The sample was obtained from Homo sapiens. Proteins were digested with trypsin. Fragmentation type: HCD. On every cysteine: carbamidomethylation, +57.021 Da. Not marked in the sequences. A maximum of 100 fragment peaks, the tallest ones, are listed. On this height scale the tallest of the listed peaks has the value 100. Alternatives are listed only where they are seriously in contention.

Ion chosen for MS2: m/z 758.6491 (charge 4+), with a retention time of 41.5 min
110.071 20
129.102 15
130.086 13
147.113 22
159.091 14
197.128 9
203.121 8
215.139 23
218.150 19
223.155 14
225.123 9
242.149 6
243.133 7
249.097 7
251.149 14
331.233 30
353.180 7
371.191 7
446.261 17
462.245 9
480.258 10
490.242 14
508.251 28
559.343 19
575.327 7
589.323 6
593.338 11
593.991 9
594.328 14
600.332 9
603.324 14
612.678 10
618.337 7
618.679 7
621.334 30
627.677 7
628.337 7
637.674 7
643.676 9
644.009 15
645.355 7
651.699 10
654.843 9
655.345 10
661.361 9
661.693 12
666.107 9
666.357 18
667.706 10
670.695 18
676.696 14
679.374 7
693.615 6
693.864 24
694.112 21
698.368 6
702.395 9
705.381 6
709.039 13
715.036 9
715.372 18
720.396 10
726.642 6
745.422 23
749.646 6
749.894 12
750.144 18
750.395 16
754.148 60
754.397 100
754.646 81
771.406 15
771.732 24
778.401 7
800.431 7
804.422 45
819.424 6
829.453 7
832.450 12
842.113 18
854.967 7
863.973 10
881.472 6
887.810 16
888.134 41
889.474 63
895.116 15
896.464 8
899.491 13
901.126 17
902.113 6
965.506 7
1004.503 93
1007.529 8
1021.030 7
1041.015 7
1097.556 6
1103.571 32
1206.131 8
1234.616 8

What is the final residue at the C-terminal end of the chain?
That is lysine (K).

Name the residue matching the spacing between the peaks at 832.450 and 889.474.
A difference of 57.024 is observed; it matches glycine (G), residue mass 57.021.

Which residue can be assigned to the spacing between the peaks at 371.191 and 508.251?
The difference is 137.060, which corresponds to histidine (H), residue mass 137.059.

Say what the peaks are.
754.397	parent-NH3^4+
1004.503	y9
754.646	parent-NH3^4+ M+1
889.474	y8
754.148	parent-H2O^4+
804.422	y22^3+
1103.571	y10
331.233	y3
621.334	b5
508.251	b4
215.139	a2
745.422	y6
147.113	y1
110.071	H immonium
559.343	y5
218.150	y2
842.113	y23^3+
715.372	b19^3+ M+1
666.357	y24^4+ M+1
901.126	b24^3+
446.261	y4
887.810	y24^3+
129.102	y1-H2O
644.009	b17^3+ M+1
771.406	y21^3+
490.242	b4-H2O
603.324	b5-H2O
676.696	b18^3+
223.155	internal HI-CO
251.149	internal HI
159.091	W immonium
899.491	b16^2+
130.086	y1-NH3
832.450	y7
593.338	a5
480.258	a4
863.973	b15^2+
720.396	b6
715.036	b19^3+
702.395	b6-H2O
225.123	b2-H2O
666.107	y24^4+
643.676	b17^3+
1234.616	y11
1206.131	y22^2+
243.133	b2
353.180	b3-H2O
371.191	b3
854.967	b15-H2O^2+
242.149	internal LQ

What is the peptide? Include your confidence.
ELQHIVGSQHIRAEKAMVDGSWLDLAK
Est. probability: 0.99
Alternatives: none in contention